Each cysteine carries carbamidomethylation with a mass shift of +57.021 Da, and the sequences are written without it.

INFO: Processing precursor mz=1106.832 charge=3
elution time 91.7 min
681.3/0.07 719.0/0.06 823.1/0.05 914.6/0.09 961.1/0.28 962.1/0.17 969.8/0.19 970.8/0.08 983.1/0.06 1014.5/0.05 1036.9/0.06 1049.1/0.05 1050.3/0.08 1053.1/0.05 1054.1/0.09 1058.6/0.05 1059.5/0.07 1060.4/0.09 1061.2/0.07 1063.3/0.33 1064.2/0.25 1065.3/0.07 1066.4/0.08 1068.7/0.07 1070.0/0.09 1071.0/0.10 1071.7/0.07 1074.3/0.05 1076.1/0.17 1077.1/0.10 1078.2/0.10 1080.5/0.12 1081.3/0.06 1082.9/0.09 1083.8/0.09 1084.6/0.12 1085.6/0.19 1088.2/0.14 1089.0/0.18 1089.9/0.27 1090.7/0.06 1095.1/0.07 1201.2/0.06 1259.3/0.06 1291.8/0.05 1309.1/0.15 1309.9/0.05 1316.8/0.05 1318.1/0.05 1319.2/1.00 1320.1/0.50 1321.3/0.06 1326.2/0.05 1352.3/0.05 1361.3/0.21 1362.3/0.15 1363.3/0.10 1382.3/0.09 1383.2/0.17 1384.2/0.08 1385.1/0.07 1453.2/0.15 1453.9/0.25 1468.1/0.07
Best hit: IGVDGLFTDFTGSLHNFQEWACSPSPPHSD
Conf.: 75%
Observed mass: 3317.474 Da
Interpreted peaks: 1201.2 -> y21 2+; 1309.1 -> y23 2+

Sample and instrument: Cleaved with trypsin. Fragmentation method: CID. Fragment m/z values are accurate only to about 0.5.